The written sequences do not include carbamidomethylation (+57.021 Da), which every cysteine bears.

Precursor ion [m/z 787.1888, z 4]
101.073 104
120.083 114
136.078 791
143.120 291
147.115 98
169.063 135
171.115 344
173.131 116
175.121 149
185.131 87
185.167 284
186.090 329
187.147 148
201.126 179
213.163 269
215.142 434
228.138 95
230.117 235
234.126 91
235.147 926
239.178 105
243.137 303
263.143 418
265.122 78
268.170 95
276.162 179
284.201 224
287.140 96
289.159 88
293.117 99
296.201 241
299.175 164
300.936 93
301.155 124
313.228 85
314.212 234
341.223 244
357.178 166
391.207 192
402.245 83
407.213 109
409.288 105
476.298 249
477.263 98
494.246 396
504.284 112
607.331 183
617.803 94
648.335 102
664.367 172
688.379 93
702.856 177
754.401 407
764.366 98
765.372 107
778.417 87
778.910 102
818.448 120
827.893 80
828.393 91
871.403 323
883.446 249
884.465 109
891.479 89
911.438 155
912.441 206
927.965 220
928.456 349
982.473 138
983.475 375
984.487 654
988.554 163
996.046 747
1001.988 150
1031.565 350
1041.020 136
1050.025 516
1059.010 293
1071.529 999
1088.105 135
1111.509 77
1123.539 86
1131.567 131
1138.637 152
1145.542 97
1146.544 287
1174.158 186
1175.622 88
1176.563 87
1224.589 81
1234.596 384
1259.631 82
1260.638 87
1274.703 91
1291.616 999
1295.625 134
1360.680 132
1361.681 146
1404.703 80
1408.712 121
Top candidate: GQTQALSIATLAPLGEHQIIDGLGIEESKR
Chance of being right: 90%
Mods: none; Elemental formula: C136H229N39O46; Theoretical neutral mass: 3144.6779 Da; Precursor mass error: +15.3 ppm; Intensity explained: 14%; Backbone bonds with an ion: 11 of 29; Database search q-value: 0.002; Protein: Polyribonucleotide nucleotidyltransferase (pnp, A0A7Z8CYB3); Neutral mass: 3144.726 Da
Fragment matches: {"imm Q": 101.073, "b2-NH3": 169.063, "y1": 175.121, "b2": 186.090, "b3": 287.140, "y5": 648.335, "y18+++": 664.367, "y7": 818.448, "y9": 988.554, "y18++": 996.046, "y19++": 1031.565, "y20++": 1088.105, "y21++": 1138.637, "y22++": 1174.158}
Probably mixed in: GLIGYSTEFLSMTR (2+), giving b2 171.115, b3 284.201, b4 341.223, y3 407.213, y4 494.246, y5 607.331, y6 754.401, y7 883.446, y9 1071.529, y10 1234.596, y11 1291.616, y12 1404.703

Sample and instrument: Sample conditions: material: bacterial cells; medium: meat simulation medium; time: exponential growth phase. Proteolytic enzyme: trypsin. Precursors were fragmented using HCD; instrument: Q Exactive HF-X.